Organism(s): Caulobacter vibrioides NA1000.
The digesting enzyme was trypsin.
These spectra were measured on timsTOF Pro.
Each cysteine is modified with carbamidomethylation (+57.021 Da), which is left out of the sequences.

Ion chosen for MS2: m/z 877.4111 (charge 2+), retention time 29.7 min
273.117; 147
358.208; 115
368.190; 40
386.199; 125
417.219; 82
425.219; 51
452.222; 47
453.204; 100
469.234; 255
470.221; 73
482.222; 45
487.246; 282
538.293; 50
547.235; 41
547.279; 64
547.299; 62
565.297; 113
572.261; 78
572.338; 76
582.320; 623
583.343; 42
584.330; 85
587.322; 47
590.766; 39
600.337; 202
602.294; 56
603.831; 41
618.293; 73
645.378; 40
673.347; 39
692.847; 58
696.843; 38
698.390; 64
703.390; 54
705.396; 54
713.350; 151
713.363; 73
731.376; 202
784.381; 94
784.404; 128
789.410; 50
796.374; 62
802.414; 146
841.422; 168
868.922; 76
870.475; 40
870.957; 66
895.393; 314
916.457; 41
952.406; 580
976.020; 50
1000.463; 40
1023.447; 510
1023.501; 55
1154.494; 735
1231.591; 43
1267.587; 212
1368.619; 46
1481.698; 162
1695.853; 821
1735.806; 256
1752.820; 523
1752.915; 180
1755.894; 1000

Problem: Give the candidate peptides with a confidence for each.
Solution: SGQLTIMAGGDQAAYDR
Certainty: 99%
Also possible: none

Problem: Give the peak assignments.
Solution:
m/z 1154.494: y11
m/z 582.320: b6-H2O
m/z 952.406: y9
m/z 1023.447: y10
m/z 895.393: y8
m/z 487.246: b5
m/z 469.234: b5-H2O
m/z 1267.587: y12
m/z 600.337: b6
m/z 731.376: b7
m/z 841.422: b9-H2O
m/z 1481.698: y14
m/z 273.117: b3
m/z 802.414: b8
m/z 784.404: b8-H2O
m/z 386.199: b4
m/z 358.208: a4
m/z 453.204: y3
m/z 417.219: TIMA internal
m/z 572.338: a6
m/z 470.221: b5-NH3
m/z 713.363: b7-H2O
m/z 796.374: y15-H2O++
m/z 1368.619: y13
m/z 916.457: b10
m/z 368.190: b4-H2O

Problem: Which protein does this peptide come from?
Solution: 3-hydroxyisobutyrate dehydrogenase (CCNA_01645, A0A0H3C9X7), residues 127 to 143.

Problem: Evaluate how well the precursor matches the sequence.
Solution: With a calculated m/z of 877.4123, the error comes to -1.4 ppm.